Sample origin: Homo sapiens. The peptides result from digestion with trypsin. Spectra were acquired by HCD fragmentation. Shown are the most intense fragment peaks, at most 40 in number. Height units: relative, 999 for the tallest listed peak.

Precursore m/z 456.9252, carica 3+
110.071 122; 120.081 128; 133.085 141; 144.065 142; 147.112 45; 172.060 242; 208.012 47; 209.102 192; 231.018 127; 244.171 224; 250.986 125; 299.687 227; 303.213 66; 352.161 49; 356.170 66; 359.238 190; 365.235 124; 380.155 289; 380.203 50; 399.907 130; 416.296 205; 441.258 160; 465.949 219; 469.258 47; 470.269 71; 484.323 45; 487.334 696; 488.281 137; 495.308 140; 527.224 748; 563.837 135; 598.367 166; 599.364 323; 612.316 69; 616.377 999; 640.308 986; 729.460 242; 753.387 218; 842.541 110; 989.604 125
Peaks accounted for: {"Imm-H": 110.071, "Imm-F": 120.081, "a_1": 144.065, "y_1": 147.112, "b_1": 172.060, "int(AH)": 209.102, "y_4++": 244.171, "y_5-H2O++": 299.687, "y_2": 303.213, "a_3": 352.161, "int(AHF)": 356.170, "y_6++": 365.235, "b_3": 380.155, "y_10+++": 399.907, "y_3": 416.296, "int(EALR)": 470.269, "y_4": 487.334, "y_8++": 495.308, "b_4": 527.224, "y_9++": 563.837, "y_5-H2O": 598.367, "y_10++": 599.364, "a_5": 612.316, "y_5": 616.377, "b_5": 640.308, "y_6": 729.460, "b_6": 753.387, "y_7": 842.541, "y_8": 989.604}
Shortlist:
1. (+42.01)-EAHFLLEALRK (prob. 99%)
Mods: acetylation on the N-terminus
Formula: C63H101N17O17
Intensity explained: 85%
Source protein: Cytochrome P450 2E1 (CYP2E1, P05181)
Protein positions: 150-160
Taxon: Homo sapiens
Observed mass: 1367.754 Da
Stretches of unproven order: none